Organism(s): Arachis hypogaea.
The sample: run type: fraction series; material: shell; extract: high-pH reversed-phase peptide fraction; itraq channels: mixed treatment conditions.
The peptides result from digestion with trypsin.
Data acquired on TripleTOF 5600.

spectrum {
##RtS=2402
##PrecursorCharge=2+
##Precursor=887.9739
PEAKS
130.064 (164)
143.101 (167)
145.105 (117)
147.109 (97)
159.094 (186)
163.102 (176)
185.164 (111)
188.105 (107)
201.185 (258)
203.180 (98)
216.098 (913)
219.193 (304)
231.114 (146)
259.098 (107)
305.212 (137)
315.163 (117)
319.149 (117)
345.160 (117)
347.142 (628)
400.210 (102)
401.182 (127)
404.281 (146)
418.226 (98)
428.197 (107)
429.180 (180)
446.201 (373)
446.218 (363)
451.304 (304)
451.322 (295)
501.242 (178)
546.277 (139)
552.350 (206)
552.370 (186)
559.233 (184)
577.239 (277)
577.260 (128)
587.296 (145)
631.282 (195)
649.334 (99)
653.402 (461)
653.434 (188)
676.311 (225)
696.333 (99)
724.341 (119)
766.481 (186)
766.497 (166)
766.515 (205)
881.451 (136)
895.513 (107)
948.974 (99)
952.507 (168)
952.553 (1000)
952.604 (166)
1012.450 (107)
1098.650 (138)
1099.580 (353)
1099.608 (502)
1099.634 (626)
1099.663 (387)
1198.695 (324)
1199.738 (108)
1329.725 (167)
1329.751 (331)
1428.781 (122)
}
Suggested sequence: TNMVMVFGEITTK(+304.21)
Reliability: firm, 99%
Formula: C71[13C]7H131N18[15N]O23S2
Bond coverage: 10 of 12
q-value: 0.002
Neutral mass: 1773.933 Da
Annotated peaks: y1 = 451.322 | y2 = 552.370 | y3 = 653.402 | y4 = 766.497 | y6 = 952.553 | y7 = 1099.634 | y8 = 1198.695 | y9 = 1329.751 | y10 = 1428.781 | b2 = 216.098 | b3 = 347.142 | b4 = 446.201 | b5 = 577.239 | b6 = 676.311 | b4-H2O = 428.197 | b4-NH3 = 429.180 | b5-H2O = 559.233 | a2 = 188.105 | a3 = 319.149 | internal MV = 231.114 | internal NMV = 345.160 | intact tag = 305.212